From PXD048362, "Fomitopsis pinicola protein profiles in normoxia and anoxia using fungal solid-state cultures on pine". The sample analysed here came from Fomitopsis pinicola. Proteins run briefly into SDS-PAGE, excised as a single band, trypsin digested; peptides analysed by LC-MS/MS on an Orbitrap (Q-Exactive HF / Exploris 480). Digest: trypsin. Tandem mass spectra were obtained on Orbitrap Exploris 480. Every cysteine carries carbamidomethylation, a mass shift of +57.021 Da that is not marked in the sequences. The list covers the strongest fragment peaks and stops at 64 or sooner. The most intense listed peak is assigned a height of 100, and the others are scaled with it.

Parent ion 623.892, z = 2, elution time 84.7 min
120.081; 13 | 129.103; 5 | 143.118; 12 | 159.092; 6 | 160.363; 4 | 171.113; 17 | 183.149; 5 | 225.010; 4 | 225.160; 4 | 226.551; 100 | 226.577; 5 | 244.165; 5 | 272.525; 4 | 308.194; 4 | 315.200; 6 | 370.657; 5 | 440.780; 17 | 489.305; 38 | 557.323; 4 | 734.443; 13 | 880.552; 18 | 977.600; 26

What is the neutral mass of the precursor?
Using (m/z − 1.00728) × 2, the mass is 1245.769 Da.

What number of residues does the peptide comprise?
12 amino acid residues.

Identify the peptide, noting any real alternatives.
- GLVPPLLLEAPK, probability 0.99

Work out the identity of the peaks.
- 244.17: y2
- 315.20: y3
- 557.32: y5
- 880.55: y8
- 440.78: y8++
- 977.60: y9
- 489.31: y9++
- 171.11: b2
- 129.10: y1-H2O
- 143.12: a2
- 308.19: internal-PPL

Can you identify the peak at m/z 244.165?
What appears at m/z 244.165 is y2, namely the last 2 residues (PK), charge 1+.

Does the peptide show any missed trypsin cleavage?
The peptide contains none.

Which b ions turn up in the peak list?
b2.

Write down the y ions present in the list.
y2, y3, y5, y8 and y9.